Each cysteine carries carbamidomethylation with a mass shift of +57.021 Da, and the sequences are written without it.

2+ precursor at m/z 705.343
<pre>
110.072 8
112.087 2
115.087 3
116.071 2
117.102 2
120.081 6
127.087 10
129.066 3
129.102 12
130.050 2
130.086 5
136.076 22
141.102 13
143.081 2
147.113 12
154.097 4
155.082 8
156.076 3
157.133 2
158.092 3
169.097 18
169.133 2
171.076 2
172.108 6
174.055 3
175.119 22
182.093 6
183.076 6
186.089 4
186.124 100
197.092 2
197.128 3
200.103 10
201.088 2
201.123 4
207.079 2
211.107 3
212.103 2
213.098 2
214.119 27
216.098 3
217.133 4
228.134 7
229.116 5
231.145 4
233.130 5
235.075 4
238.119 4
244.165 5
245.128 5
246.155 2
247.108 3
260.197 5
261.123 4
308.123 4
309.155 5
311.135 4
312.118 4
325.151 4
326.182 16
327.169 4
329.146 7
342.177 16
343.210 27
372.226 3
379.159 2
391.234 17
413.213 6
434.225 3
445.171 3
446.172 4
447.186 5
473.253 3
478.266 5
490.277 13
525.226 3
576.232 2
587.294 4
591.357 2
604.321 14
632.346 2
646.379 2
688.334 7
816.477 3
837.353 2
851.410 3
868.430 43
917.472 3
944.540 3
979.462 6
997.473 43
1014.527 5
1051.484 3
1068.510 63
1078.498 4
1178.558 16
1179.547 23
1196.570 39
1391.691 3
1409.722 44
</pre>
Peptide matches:
* NVQAEYTNFPAR | secure, 99%
Molecular formula: C62H92N18O20 | Bond coverage: 9 of 11 | Precursor neutral mass: 1408.671 Da
Explained peaks: [(186.124, "a2"), (1068.510, "y9"), (868.430, "y7"), (997.473, "y8"), (1196.570, "y10"), (214.119, "b2"), (343.210, "y3"), (1179.547, "y10-17"), (136.076, "imm Y"), (175.119, "y1"), (169.097, "internal-PA"), (1178.558, "y10-18"), (342.177, "b3"), (326.182, "y3-17"), (604.321, "y5"), (141.102, "internal-PA-28"), (490.277, "y4"), (200.103, "internal-QA"), (688.334, "y6-17"), (228.134, "internal-VQ"), (329.146, "internal-QAE"), (172.108, "internal-QA-28"), (120.081, "imm F"), (979.462, "y8-18"), (413.213, "b4"), (183.076, "internal-AE-18"), (245.128, "internal-FP"), (325.151, "b3-17"), (587.294, "y5-17"), (217.133, "internal-FP-28"), (311.135, "internal-QAE-18"), (473.253, "y4-17"), (216.098, "internal-TN"), (158.092, "y1-17"), (1051.484, "y9-17"), (525.226, "b5-17"), (851.410, "y7-17"), (201.088, "internal-AE"), (197.092, "b2-17"), (112.087, "imm R-17"), (379.159, "internal-YTN"), (246.155, "y2")]

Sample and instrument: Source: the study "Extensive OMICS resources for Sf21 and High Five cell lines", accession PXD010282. Species in the dataset: Spodoptera frugiperda and Trichoplusia ni. Experimental condition: strain: Sf21; material: cells; extract: tryptic peptides, high pH reversed-phase prefractionated; method: MaxQuant Andromeda peak list, HCD FTMS. Protease used: trypsin. Peaks come from MaxQuant's processed lists, in which most multiply charged fragments are given as 1+.